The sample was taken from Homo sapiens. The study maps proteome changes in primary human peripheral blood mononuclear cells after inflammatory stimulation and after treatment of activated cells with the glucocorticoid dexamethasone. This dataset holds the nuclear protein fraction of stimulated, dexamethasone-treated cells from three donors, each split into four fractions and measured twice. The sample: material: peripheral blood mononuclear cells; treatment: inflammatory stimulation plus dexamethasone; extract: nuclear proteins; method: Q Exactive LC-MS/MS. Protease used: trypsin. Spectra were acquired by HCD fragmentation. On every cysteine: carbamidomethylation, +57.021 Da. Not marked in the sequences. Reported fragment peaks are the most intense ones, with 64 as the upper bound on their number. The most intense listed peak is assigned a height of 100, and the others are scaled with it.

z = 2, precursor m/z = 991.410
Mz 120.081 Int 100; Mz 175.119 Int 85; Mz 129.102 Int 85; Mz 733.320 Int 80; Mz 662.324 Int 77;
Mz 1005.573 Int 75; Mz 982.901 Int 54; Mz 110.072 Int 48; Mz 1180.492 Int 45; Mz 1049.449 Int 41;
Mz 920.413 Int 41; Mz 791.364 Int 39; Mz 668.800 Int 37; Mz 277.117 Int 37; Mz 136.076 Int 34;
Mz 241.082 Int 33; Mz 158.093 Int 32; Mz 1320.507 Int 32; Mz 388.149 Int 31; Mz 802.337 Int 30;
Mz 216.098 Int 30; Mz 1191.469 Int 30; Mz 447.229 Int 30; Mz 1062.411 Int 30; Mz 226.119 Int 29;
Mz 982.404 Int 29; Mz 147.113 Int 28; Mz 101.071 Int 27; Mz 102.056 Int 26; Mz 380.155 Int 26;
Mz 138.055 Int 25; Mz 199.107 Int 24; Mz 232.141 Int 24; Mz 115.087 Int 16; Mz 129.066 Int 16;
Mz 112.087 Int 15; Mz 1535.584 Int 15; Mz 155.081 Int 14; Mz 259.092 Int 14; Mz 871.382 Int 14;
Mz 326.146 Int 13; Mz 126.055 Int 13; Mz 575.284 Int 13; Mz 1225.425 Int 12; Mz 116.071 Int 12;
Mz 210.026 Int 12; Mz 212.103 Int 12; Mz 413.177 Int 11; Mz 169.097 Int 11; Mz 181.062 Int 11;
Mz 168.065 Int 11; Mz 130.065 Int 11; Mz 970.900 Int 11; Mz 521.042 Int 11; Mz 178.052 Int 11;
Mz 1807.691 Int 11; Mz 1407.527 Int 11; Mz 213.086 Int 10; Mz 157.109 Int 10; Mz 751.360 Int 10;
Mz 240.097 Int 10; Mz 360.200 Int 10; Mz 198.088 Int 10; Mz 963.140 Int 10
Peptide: (pyro)-QEFEERMEEESQSQGR
ID confidence: secure
Mods: cyclisation to pyroglutamate on the N-terminus
Molecular formula: C79H120N24O34S
Explained intensity: 65%
Taxon: Homo sapiens
Observed mass: 1980.805 Da
Fragment assignments: immonium Q = 101.071; immonium E = 102.056; immonium R-NH3 = 112.087; immonium F = 120.081; y1-H2O = 157.109; y1-NH3 = 158.093; y1 = 175.119; SQ-H2O internal = 198.088; a2 = 213.086; SQ internal = 216.098; y2 = 232.141; b2 = 241.082; EE internal = 259.092; EF internal = 277.117; y3 = 360.200; b3 = 388.149; y4 = 447.229; y5 = 575.284; y6 = 662.324; y11++ = 668.800; y12++ = 733.320; y7 = 791.364; b6 = 802.337; y14++ = 871.382; y8 = 920.413; precursor-H2O++ = 982.404; precursor-NH3++ = 982.901; y9 = 1049.449; b8 = 1062.411; y10 = 1180.492; b9 = 1191.469; b10 = 1320.507; b11 = 1407.527; b12 = 1535.584; b15 = 1807.691